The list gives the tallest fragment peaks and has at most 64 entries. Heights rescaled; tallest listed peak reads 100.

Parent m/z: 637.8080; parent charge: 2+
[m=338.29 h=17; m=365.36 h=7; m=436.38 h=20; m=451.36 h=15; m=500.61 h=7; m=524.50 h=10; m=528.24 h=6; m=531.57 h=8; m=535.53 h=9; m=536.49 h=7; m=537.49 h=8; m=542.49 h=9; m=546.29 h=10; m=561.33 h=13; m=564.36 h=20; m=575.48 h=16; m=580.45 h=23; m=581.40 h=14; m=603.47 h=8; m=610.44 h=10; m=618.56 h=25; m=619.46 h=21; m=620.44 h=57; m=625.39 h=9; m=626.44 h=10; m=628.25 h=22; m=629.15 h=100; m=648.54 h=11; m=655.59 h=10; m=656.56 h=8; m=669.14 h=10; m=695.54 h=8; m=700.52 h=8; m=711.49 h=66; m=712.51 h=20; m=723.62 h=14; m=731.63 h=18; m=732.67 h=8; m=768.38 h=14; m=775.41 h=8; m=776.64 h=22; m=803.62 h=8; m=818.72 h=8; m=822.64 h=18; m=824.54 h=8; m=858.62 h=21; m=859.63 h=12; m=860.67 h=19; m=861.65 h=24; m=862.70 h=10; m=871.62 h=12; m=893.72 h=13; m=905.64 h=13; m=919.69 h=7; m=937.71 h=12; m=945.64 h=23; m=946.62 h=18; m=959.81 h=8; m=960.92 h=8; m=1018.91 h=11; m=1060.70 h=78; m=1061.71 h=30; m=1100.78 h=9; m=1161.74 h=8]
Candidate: LTDSFMELYR (prob. 99%)
Modified residues: none | Monoisotopic mass: 1273.6013 Da | Bonds covered: 8 of 9 | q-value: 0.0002 | Precursor neutral mass: 1273.601 Da | Residues whose order the peaks leave open: Y9-R10
Fragment assignments:
[m=338.29 h=17 "y2"; m=365.36 h=7 "none"; m=436.38 h=20 "none"; m=451.36 h=15 "y3"; m=500.61 h=7 "none"; m=524.50 h=10 "none"; m=528.24 h=6 "none"; m=531.57 h=8 "none"; m=535.53 h=9 "none"; m=536.49 h=7 "none"; m=537.49 h=8 "none"; m=542.49 h=9 "none"; m=546.29 h=10 "b5-H2O"; m=561.33 h=13 "none"; m=564.36 h=20 "b5"; m=575.48 h=16 "none"; m=580.45 h=23 "y4"; m=581.40 h=14 "none"; m=603.47 h=8 "none"; m=610.44 h=10 "none"; m=618.56 h=25 "none"; m=619.46 h=21 "none"; m=620.44 h=57 "none"; m=625.39 h=9 "none"; m=626.44 h=10 "none"; m=628.25 h=22 "none"; m=629.15 h=100 "parent-H2O 2+"; m=648.54 h=11 "none"; m=655.59 h=10 "none"; m=656.56 h=8 "none"; m=669.14 h=10 "none"; m=695.54 h=8 "b6"; m=700.52 h=8 "none"; m=711.49 h=66 "y5"; m=712.51 h=20 "y5 13C"; m=723.62 h=14 "none"; m=731.63 h=18 "none"; m=732.67 h=8 "none"; m=768.38 h=14 "none"; m=775.41 h=8 "none"; m=776.64 h=22 "none"; m=803.62 h=8 "none"; m=818.72 h=8 "none"; m=822.64 h=18 "none"; m=824.54 h=8 "b7"; m=858.62 h=21 "y6"; m=859.63 h=12 "y6 13C"; m=860.67 h=19 "none"; m=861.65 h=24 "none"; m=862.70 h=10 "none"; m=871.62 h=12 "none"; m=893.72 h=13 "none"; m=905.64 h=13 "none"; m=919.69 h=7 "b8-H2O"; m=937.71 h=12 "b8"; m=945.64 h=23 "y7"; m=946.62 h=18 "none"; m=959.81 h=8 "none"; m=960.92 h=8 "none"; m=1018.91 h=11 "none"; m=1060.70 h=78 "y8"; m=1061.71 h=30 "y8 13C"; m=1100.78 h=9 "none"; m=1161.74 h=8 "y9"]

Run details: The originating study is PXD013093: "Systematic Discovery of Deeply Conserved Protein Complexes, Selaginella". Sample organism: Selaginella moellendorffii. Recorded for this sample: run type: fraction series; material: green tissue; extract: native protein extract, size exclusion chromatography; fraction: SEC fraction 05. Proteins were cut into peptides with trypsin. Acquired on Orbitrap Fusion Lumos. Fragment masses are of low resolution, good to about 0.5 m/z.